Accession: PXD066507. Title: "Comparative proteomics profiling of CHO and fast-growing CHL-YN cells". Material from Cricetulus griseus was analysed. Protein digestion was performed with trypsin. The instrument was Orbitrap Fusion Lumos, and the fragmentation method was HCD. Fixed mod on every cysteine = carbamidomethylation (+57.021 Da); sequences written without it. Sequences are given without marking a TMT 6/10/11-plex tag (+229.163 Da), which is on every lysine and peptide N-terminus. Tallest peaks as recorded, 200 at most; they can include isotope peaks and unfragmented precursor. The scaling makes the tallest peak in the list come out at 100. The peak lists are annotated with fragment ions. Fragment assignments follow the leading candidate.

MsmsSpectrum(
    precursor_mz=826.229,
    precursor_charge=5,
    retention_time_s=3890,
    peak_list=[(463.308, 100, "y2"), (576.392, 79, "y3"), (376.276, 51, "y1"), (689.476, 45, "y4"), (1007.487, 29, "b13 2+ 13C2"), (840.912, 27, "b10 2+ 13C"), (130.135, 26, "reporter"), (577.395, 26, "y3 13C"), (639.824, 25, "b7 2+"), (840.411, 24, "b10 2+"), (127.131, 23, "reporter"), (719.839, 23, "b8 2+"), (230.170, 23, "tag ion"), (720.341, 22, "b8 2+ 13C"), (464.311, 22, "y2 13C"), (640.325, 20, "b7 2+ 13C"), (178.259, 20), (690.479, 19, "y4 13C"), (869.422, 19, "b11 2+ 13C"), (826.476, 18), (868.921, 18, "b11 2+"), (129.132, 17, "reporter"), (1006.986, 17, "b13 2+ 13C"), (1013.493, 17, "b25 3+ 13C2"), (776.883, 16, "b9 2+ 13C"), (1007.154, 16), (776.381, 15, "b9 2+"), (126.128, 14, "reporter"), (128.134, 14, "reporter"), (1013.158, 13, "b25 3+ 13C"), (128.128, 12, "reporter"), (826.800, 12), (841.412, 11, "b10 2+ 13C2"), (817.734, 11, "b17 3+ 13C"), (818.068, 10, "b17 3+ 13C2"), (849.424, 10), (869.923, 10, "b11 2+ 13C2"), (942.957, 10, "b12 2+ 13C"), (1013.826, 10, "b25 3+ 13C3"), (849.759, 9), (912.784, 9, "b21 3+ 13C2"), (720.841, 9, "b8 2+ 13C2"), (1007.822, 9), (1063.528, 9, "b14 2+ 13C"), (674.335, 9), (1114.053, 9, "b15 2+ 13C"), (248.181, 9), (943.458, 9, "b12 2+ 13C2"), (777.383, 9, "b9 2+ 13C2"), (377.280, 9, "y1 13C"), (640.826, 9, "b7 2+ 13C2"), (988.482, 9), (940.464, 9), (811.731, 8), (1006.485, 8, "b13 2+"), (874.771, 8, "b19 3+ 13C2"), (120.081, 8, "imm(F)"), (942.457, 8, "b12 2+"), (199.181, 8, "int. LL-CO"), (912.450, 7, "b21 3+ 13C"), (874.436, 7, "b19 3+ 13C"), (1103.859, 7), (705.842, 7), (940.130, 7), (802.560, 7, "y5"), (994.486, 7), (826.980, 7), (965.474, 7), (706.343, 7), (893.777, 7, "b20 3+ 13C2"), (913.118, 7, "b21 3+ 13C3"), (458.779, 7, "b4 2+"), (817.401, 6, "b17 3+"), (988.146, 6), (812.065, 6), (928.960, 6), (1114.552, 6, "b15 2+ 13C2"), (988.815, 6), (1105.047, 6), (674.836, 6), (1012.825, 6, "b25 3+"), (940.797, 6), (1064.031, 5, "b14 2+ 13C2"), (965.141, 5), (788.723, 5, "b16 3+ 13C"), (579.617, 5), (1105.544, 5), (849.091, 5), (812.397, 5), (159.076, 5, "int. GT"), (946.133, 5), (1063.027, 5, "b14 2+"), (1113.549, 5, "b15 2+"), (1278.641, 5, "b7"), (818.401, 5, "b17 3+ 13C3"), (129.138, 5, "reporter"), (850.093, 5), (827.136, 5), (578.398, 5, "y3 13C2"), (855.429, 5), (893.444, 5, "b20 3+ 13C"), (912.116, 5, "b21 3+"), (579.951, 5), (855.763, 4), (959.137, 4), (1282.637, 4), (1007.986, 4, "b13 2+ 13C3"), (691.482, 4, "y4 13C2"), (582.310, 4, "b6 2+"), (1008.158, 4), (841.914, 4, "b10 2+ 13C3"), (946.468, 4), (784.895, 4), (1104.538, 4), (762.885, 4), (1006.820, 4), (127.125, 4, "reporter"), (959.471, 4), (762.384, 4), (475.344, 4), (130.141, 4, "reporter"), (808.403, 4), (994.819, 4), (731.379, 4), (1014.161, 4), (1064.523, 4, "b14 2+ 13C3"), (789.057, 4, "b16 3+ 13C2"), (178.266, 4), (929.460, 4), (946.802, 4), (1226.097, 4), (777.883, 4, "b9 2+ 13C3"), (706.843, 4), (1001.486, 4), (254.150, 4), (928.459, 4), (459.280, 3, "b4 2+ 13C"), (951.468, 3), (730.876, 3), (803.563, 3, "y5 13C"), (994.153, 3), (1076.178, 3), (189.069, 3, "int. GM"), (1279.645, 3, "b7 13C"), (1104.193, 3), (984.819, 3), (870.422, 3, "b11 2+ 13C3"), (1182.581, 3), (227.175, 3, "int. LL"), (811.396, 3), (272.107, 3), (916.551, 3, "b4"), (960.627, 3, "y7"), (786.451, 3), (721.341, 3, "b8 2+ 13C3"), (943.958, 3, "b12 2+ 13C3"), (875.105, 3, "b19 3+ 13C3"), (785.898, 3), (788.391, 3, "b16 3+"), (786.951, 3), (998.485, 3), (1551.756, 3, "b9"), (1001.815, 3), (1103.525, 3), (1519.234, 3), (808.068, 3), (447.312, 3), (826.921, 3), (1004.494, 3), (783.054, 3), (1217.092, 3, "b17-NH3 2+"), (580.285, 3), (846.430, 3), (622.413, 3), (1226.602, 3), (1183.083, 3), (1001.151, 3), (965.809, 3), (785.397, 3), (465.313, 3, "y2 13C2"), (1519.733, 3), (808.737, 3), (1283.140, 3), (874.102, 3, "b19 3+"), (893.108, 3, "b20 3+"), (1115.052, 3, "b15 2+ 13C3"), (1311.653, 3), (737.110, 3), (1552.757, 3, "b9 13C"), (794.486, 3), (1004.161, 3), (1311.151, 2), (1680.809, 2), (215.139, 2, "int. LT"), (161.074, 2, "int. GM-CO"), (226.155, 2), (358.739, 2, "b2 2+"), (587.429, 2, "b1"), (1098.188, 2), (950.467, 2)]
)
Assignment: KEAESCDCLQGFQLTHSLGGGTGSGMGTLLISK 99%
Modifications: only the fixed ones | Backbone bonds with an ion: 25 of 32 | Neutral mass: 4126.109 Da